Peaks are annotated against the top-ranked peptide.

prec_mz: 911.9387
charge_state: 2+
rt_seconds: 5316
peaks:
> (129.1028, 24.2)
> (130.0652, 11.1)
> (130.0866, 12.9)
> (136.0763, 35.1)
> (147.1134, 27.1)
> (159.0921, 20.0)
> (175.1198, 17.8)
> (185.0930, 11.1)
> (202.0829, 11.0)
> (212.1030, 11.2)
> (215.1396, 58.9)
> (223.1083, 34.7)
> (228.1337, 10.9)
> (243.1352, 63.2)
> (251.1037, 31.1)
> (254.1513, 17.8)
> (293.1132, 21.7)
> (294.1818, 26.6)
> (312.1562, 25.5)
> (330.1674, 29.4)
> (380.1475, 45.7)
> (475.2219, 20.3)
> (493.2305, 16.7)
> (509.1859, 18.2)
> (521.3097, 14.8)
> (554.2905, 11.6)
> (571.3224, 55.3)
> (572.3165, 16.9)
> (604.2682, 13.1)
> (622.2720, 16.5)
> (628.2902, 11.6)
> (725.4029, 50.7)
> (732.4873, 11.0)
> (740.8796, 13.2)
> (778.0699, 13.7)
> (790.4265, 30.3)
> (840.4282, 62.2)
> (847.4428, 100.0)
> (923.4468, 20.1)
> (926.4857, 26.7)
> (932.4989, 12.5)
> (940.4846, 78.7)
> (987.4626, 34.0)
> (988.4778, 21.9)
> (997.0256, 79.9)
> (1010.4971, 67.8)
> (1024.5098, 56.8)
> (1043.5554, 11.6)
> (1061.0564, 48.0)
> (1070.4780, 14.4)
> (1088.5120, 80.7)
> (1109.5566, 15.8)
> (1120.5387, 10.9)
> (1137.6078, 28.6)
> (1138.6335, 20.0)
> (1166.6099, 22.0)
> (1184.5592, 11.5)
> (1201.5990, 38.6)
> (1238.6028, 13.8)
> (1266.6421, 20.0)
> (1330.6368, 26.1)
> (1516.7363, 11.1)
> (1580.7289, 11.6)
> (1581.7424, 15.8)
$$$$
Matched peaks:
- 147.11: y1
- 294.18: y2
- 521.31: y4
- 725.40: y6
- 840.43: y7
- 987.46: y8
- 1088.51: y9
- 1201.60: y10
- 1330.64: y11
- 1580.73: y13
- 243.14: b2
- 330.17: b3
- 493.23: b4
- 622.27: b5
- 129.10: y1-H2O
- 130.09: y1-NH3
- 1024.51: y9-CH4SO
- 1184.56: y10-NH3
- 1266.64: y11-CH4SO
- 1516.74: y13-CH4SO
- 312.16: b3-H2O
- 475.22: b4-H2O
- 604.27: b5-H2O
- 215.14: a2
- 380.15: ESY internal
- 509.19: ESYE internal
- 136.08: immonium Y
- 1581.74: y13 iso1
Hits:
1. LESYEITM(+15.99)N(+0.98)GFNLFK - 99%
Modifications: oxidation on M8 and deamidation on N9
Formula: C83H123N17O27S
Theoretical neutral mass: 1821.8495 Da
Error: +7.3 ppm
Share of listed intensity explained: 48%
Source protein: Ubiquitin carboxyl-terminal hydrolase 24 (USP24, Q9UPU5)
Taxon: Homo sapiens
Measured neutral mass: 1821.863 Da
Order not fixed by the main ion series: L1-E2, G10-F11, N12-L13

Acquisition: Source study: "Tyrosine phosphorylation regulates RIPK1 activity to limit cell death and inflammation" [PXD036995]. Sample origin: Homo sapiens. Conditions of this sample: strain: HEK293T; material: cells; genotype: overexpression of Flag-tagged human RIPK1; treatment: anti-Flag pull-down of Flag-RIPK1; extract: anti-Flag immunoprecipitate, in-gel tryptic digest. Protease: trypsin. Instrument: Orbitrap Fusion (fragmentation by HCD).